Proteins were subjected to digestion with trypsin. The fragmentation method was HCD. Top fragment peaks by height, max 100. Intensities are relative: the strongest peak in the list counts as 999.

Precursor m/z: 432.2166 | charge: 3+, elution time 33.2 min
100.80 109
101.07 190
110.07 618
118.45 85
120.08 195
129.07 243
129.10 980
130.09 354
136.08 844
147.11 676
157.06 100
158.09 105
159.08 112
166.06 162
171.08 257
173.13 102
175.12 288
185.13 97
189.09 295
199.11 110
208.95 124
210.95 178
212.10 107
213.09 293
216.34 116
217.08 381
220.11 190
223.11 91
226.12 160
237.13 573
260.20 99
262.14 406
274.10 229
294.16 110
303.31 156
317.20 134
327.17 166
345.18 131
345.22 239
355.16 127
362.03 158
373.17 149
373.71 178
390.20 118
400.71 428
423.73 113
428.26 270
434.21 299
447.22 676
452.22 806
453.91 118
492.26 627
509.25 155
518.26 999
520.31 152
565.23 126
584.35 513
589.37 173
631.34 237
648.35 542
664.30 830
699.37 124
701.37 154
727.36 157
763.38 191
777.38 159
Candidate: VHGSAPDIAGQDK [99%]
Mods: none
Formula: C54H87N17O20
Error: -2.6 ppm
Intensity explained: 44%
Bonds covered: 9 of 12
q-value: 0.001
Neutral mass: 1293.628 Da
Cleavage: one end was not made by the enzyme
Order taken from the database: V1-H2, S4-A5, P6-D7
Labelled peaks: {"y1": 147.11, "y2": 262.14, "y3": 390.20, "y4": 447.22, "y5": 518.26, "y6": 631.34, "b2": 237.13, "b3": 294.16, "b5": 452.22, "b7": 664.30, "b8": 777.38, "y1-H2O": 129.10, "y1-NH3": 130.09, "y3-NH3": 373.17, "b5-H2O": 434.21, "imm. Q": 101.07, "imm. H": 110.07}